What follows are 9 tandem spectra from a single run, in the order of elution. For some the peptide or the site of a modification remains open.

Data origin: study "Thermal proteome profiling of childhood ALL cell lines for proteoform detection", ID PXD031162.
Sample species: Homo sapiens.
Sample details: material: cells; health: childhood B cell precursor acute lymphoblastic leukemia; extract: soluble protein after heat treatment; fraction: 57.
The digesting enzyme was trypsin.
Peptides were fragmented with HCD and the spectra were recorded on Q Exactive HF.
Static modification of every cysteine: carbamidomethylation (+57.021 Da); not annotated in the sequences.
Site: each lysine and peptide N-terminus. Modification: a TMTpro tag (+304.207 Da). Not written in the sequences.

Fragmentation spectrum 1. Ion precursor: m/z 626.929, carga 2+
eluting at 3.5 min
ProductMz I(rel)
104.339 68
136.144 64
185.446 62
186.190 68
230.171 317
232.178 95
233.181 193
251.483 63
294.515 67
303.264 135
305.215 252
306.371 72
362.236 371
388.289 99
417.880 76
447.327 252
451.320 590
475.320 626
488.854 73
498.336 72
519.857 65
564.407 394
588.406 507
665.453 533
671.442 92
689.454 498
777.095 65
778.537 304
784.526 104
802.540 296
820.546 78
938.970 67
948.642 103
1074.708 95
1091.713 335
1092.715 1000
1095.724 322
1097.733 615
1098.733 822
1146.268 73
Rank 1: unidentified

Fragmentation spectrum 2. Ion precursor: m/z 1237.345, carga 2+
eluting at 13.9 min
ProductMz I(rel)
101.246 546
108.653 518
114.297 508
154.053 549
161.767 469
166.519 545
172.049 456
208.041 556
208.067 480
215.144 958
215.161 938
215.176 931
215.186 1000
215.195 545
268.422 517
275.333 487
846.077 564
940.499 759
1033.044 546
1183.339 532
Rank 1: unidentified

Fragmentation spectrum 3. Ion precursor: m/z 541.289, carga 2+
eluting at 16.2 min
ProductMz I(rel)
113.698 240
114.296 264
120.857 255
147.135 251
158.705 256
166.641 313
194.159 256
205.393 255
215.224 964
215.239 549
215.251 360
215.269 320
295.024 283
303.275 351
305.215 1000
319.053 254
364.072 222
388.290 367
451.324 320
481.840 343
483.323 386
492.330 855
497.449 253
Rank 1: unassigned

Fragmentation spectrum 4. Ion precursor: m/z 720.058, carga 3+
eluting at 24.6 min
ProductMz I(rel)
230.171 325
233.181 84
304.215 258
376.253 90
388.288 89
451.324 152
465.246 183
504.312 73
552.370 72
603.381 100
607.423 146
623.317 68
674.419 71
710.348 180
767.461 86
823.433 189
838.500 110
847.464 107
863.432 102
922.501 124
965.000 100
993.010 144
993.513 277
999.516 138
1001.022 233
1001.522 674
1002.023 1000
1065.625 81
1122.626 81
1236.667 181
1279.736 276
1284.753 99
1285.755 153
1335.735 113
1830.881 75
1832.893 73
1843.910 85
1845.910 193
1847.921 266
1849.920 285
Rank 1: not identified
Part of the spectrum fits: AGAVASQTK (2+, m/z 720.94): 504.312 (b3), 552.370 (y2), 603.381 (b4), 674.419 (b5), 767.461 (y4), 838.500 (y5), 1065.625 (y8)

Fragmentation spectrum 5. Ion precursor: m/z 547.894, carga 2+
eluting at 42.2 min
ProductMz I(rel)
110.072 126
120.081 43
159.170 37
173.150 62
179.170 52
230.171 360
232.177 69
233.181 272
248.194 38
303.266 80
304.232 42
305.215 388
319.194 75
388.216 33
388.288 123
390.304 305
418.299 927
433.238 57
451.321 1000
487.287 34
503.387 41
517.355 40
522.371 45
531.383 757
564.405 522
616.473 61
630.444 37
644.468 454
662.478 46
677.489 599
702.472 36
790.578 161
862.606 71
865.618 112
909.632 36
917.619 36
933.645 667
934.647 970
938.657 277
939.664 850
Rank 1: unidentified

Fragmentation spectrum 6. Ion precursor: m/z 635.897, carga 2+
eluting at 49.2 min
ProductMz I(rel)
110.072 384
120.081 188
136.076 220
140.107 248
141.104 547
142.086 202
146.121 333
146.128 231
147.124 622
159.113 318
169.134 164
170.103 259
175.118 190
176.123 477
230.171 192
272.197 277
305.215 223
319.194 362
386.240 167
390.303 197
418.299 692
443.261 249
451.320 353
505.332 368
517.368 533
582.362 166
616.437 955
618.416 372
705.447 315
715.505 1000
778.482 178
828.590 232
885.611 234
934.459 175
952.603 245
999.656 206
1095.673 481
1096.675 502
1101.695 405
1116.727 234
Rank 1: not identified

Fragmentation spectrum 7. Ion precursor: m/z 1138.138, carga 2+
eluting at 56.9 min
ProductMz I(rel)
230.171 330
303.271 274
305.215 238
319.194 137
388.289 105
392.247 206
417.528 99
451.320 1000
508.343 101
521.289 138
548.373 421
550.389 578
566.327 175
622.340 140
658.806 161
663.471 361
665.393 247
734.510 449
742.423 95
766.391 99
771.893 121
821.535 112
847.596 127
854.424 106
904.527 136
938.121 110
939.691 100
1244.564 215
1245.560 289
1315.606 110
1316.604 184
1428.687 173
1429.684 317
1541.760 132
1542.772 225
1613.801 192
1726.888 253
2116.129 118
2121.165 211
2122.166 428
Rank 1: SETSGSFEDALLAIVK - 99%
Share of listed intensity explained: 50% | Cleavages seen: 11 of 15 | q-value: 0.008
Peak annotations: 305.215 (whole tag), 392.247 (b1), 451.320 (y1), 521.289 (b2), 550.389 (y2), 622.340 (b3), 663.471 (y3), 734.510 (y4), 766.391 (b5), 847.596 (y5), 1244.564 (b9), 1245.560 (b9 13C), 1315.606 (b10), 1428.687 (b11), 1541.760 (b12), 1542.772 (b12 13C)

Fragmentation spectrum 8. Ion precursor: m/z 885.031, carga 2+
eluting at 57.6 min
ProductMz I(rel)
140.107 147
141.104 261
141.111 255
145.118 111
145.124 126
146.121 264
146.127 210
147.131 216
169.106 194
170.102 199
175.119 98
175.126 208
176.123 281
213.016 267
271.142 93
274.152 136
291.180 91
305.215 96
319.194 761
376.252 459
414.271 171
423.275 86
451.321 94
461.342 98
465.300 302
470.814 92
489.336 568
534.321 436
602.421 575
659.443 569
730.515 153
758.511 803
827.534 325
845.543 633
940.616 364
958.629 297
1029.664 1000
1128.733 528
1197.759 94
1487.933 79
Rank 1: no reliable match

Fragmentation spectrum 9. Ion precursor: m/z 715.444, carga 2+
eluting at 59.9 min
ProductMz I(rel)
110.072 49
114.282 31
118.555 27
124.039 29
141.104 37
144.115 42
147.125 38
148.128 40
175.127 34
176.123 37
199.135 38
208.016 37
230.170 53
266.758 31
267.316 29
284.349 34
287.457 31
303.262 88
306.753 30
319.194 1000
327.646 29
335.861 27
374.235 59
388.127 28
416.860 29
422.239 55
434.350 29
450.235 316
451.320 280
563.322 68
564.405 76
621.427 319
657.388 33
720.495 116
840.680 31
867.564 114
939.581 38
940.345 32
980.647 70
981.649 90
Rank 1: no peptide assigned